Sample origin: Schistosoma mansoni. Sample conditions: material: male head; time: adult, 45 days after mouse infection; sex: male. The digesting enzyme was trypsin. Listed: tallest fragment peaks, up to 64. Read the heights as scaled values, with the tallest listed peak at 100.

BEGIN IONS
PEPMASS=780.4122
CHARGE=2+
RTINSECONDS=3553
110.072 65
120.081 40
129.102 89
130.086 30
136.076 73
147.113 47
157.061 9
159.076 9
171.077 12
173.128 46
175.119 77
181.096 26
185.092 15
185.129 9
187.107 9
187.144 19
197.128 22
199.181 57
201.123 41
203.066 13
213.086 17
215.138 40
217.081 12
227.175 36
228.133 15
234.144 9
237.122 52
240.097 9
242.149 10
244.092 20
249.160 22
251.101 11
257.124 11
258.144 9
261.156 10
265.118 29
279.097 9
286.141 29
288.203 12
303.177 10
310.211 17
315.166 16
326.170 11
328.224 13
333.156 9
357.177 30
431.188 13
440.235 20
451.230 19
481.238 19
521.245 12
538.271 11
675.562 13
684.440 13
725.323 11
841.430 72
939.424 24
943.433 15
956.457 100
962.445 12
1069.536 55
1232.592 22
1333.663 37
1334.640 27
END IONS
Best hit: LITYIDSNTVHQR
ID confidence: 99%
Chemical formula: C68H110N20O22; Source protein: 28S ribosomal protein S22, mitochondrial (A0A3Q0KCE2); Species: Schistosoma mansoni; Neutral mass: 1558.810 Da; Residues whose order the peaks leave open: S7-V10
Fragment assignments: 956.457: y8, 175.119: y1, 136.076: Y immonium, 841.430: y7, 110.072: H immonium, 199.181: a2, 1069.536: y9, 237.122: internal TY-28, 173.128: internal TV-28, 201.123: internal TV, 215.138: internal IT, 1333.663: y11, 227.175: b2, 265.118: internal TY, 939.424: y8-17, 197.128: internal IT-18, 1232.592: y10, 440.235: y3, 187.144: internal IT-28, 310.211: b3-18, 315.166: internal NTV, 328.224: b3, 203.066: internal DS, 303.177: y2